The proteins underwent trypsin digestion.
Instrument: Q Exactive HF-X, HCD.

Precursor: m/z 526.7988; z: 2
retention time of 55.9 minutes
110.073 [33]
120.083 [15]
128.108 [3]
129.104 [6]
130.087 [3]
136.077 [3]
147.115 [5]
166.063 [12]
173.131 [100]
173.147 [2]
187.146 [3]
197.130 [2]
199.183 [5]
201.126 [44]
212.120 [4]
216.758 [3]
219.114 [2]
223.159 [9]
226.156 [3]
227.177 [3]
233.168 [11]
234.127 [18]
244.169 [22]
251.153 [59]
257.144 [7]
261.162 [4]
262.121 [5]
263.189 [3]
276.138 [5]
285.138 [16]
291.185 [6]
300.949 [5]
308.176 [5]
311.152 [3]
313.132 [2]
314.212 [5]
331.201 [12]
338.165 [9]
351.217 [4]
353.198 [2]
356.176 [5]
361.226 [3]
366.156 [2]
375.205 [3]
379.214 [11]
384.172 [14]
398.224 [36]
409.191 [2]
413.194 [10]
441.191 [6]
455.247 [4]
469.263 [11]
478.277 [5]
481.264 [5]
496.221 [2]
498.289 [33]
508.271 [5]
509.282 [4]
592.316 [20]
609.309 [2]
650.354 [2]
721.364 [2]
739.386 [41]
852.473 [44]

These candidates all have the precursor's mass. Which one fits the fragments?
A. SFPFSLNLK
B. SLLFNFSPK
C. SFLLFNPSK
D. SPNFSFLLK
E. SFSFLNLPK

Selected: B, SLLFNFSPK. b and y ions that find a matching peak: 2 for A, 8 for B, 4 for C, 1 for D and 2 for E.

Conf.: confident, 99%
What each peak is: 147.115 (y1), 244.169 (y2), 331.201 (y3), 478.277 (y4), 592.316 (y5), 739.386 (y6), 852.473 (y7), 201.126 (b2), 314.212 (b3), 129.104 (y1-H2O), 130.087 (y1-NH3), 226.156 (y2-H2O), 173.131 (a2), 199.183 (internal-LL-CO), 227.177 (internal-LL), 233.168 (internal-LF-CO), 234.127 (internal-FN-CO), 261.162 (internal-LF), 262.121 (internal-FN), 375.205 (internal-LFN), 409.191 (internal-FNF), 120.083 (immonium F)